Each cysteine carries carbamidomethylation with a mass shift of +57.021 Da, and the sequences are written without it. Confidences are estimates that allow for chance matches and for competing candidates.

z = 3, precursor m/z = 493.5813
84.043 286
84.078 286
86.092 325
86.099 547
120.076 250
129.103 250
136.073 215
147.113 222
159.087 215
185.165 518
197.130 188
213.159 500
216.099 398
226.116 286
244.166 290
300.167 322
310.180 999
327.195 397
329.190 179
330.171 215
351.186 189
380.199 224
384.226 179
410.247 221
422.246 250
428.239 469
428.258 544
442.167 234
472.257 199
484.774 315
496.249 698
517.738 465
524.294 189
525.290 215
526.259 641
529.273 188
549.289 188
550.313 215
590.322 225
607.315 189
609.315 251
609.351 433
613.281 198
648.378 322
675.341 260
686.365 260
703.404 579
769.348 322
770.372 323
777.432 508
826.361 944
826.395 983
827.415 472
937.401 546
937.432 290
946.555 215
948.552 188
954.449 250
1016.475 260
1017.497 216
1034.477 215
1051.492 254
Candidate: IVNTPQGCLWYK
Reliability: 99%
Chemical formula: C68H103N17O18S
Theoretical neutral mass: 1477.7388 Da
Precursor error: -11.3 ppm
Intensity explained: 40%
Bonds covered: 8 of 11
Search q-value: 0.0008
Taxon: Homo sapiens
Measured neutral mass: 1477.722 Da
Order not fixed by the main ion series: I1-V2, N3-T4, G7-C8
Explained peaks: 147.113 [y1], 310.180 [y2], 496.249 [y3], 609.351 [y4], 826.395 [y6], 954.449 [y7], 1051.492 [y8], 526.259 [y8(2+)], 213.159 [b2], 428.258 [b4], 129.103 [y1-H2O], 937.432 [y7-NH3], 1034.477 [y8-NH3], 517.738 [y8-NH3(2+)], 410.247 [b4-H2O], 185.165 [a2], 84.043 [imm(Q-NH3)], 86.099 [imm(L/I)], 136.073 [imm(Y)]

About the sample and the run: Sampled organism(s): Homo sapiens. Digestion was done with trypsin. Analysis was carried out on TripleTOF 5600.